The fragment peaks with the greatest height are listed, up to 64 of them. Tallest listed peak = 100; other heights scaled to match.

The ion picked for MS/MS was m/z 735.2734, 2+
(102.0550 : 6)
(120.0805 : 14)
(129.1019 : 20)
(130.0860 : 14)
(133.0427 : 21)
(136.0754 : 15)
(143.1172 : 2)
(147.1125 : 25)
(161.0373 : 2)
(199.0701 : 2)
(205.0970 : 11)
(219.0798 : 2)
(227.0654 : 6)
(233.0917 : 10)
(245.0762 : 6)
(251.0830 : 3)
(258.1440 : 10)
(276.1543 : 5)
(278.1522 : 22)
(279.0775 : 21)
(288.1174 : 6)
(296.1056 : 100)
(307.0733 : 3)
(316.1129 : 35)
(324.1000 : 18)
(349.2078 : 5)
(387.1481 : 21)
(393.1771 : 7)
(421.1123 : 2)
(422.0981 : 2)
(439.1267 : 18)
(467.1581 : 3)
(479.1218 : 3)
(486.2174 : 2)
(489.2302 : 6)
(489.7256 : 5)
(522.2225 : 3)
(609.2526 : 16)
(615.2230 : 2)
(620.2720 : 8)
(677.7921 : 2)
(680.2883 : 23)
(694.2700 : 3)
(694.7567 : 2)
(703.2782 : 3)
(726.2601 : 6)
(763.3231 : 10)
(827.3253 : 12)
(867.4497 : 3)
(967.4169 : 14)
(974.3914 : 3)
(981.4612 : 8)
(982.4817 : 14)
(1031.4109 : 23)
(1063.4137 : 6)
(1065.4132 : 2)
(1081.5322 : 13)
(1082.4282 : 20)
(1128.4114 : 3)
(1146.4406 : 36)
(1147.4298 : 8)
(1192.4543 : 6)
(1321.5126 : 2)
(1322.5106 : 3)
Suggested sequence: C[Carbamidomethyl]YDGFM[Oxidation]ASEDMK (prob. 99%)
Calculated mass: 1468.5309 Da
Intensity explained: 65%
Bond coverage: 10 of 11
Peak annotations: 102.0550 -> E immonium; 120.0805 -> F immonium; 129.1019 -> y1-H2O; 130.0860 -> y1-NH3; 133.0427 -> a1; 136.0754 -> Y immonium; 147.1125 -> y1; 205.0970 -> int(GF); 219.0798 -> int(M[Oxidation]A); 227.0654 -> int(ED-H2O); 245.0762 -> int(ED); 278.1522 -> y2; 288.1174 -> int(ASE); 296.1056 -> a2; 324.1000 -> b2; 393.1771 -> y3; 421.1123 -> b3-H2O; 439.1267 -> b3; 467.1581 -> int(DGFM[Oxidation]); 522.2225 -> y4; 609.2526 -> y5; 680.2883 -> y6; 726.2601 -> precursor-H2O(2+); 763.3231 -> y7-CH4SO; 827.3253 -> y7; 967.4169 -> y9-CH4SO; 974.3914 -> y8; 1031.4109 -> y9; 1146.4406 -> y10

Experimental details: Sample species: Homo sapiens. Recorded for this sample: material: colorectal tissue, microdissected cells (FFPE); clinical group: normal mucosa. MS2 fragmentation method: HCD.